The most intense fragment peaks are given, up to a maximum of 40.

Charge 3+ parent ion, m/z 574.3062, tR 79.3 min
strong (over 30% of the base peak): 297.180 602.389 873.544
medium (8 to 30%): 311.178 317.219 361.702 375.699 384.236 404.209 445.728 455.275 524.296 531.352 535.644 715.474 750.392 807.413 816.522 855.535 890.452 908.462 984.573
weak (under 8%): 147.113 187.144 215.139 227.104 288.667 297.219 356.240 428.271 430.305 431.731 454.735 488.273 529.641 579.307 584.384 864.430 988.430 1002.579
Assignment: RNLAS(ph)PEGTLATLGLK (high)
Theoretical neutral mass: 1719.8921 Da
Bond coverage: 11 of 15
Fragment ions:
y1+ 147.113
int(TL-CO) 187.144
int(TL) 215.139
int(PE) 227.104
b6-H3PO4++ 311.178
y3+ 317.219
a3+ 356.240
b7-H3PO4++ 375.699
b3+ 384.236
b8-H3PO4++ 404.209
y9-H2O++ 428.271
y4+ 430.305
b9-H3PO4++ 454.735
b4+ 455.275
b5-H3PO4+ 524.296
y5+ 531.352
y6-H2O+ 584.384
y6+ 602.389
y7+ 715.474
b7-H3PO4+ 750.392
b8-H3PO4+ 807.413
y8+ 816.522
y9-H2O+ 855.535
y9+ 873.544
b9-H3PO4+ 908.462
y10-H2O+ 984.573
b9-H2O+ 988.430
y10+ 1002.579

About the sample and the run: The origin of the sample is Mus musculus. Mice were injected in the cortex or striatum with mouse alpha-synuclein preformed fibrils (PFFs) or monomeric alpha-synuclein as control to model early synucleinopathy. Phosphoproteomics of sensorimotor cortex homogenates 3 months post-injection compares PFF- versus monomer-injected animals for each injection site. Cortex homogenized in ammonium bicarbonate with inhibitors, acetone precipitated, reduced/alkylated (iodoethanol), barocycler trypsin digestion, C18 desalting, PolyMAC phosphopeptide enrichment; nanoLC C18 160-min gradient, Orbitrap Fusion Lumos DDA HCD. Sample conditions: strain: C57; material: sensorimotor cortex homogenate; treatment: monomeric alpha-synuclein (control); time: 3 months post-injection; extract: phosphopeptide enrichment (PolyMAC). The protease here was trypsin. These are HCD spectra acquired on Orbitrap Fusion Lumos.